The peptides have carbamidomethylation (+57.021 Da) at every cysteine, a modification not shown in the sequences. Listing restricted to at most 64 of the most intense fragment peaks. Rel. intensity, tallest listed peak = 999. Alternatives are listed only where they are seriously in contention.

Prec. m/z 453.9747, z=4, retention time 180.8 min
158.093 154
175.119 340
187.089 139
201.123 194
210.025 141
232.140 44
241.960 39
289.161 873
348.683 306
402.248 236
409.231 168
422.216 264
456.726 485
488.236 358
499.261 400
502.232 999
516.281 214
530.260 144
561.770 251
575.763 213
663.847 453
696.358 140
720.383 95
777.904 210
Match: RGLMTHFCFFNLGGR - 0.99
Mods: only the fixed ones; Formula: C81H121N25O19S2; Bonds covered: 9 of 14; Organism: Pseudomonas putida
Annotated peaks: 502.232 b8++, 289.161 y3+, 499.261 y5-NH3+, 175.119 y1+, 348.683 b6++, 422.216 b7++, 402.248 y4+, 516.281 y5+, 575.763 b9++, 158.093 y1-NH3+, 696.358 b6+, 232.140 y2+

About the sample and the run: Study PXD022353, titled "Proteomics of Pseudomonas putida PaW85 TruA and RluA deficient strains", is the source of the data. The sample under study is from Pseudomonas putida KT2440. Recorded for this sample: strain: PaW85 (KT2440 isogenic); material: whole cells; genotype: truA deletion; medium: M9 glucose + casamino acids; time: mid-log phase. The peptides result from digestion with trypsin. Spectra were acquired on LTQ Orbitrap XL.